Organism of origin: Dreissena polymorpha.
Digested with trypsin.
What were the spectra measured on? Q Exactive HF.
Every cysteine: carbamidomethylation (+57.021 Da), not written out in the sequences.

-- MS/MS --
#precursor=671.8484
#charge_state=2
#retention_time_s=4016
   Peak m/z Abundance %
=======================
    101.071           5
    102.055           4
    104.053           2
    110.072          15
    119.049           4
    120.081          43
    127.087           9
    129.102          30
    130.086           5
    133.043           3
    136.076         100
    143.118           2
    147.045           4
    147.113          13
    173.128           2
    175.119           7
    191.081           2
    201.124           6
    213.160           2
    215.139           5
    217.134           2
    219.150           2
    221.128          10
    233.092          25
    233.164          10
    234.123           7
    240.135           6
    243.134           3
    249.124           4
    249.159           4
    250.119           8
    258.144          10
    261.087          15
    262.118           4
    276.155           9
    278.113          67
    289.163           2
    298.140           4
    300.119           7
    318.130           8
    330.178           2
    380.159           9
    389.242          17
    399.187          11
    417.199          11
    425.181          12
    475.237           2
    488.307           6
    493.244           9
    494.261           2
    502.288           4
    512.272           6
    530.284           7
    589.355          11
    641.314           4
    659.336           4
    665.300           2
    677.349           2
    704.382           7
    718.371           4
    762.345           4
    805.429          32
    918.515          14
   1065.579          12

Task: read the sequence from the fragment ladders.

Precursor record: m/z 671.8484 | charge 2+ | neutral mass 1341.682 Da.

Stepping through the y ions from the C-terminus, beginning from water plus a proton (19.018):
y1 147.113: +128.095 = K
y2 276.155: +129.042 = E
y3 389.242: +113.087 = L/I
y4 488.307: +99.065 = V
y5 589.355: +101.048 = T
y6 704.382: +115.027 = D
y7 805.429: +101.047 = T
y8 918.515: +113.086 = L/I
y9 1065.579: +147.064 = F
What remains between the final y ion and the whole peptide (MH+)? 277.11 = a gap (could be N + Y, in either order)

The b ions, taken from the N-terminus, build up from a proton (1.007):
b2 278.113: +277.106 = a gap (could be N + Y, in either order)
b3 425.181: +147.068 = F

These steps get as far as <277.106>FLTDTVLEK, leaving the gaps open. Read L as L or I.

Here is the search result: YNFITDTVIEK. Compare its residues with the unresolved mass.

277.106 = YN (calculated 277.106)
Calculated mass 1341.682 Da; observed 1341.682 Da.

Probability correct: 99%
Interpreted peaks: imm(Y) at 136.076, b2 at 278.113, imm(F) at 120.081, y7 at 805.429, y1-18 at 129.102, y3 at 389.242, b2-17 at 261.087, y8 at 918.515, y1 at 147.113, b3 at 425.181, y9 at 1065.579, internal TDTV at 417.199, y5 at 589.355, y2-18 at 258.144, y2 at 276.155, a2 at 250.119, internal TDT at 318.130, internal TDT-18 at 300.119, internal NF-28 at 234.123, y6 at 704.382, internal TV at 201.124, y4 at 488.307, internal IT at 215.139, y1-17 at 130.086, imm(E) at 102.055, internal NF at 262.118, internal IE at 243.134, internal VI at 213.160, internal TV-28 at 173.128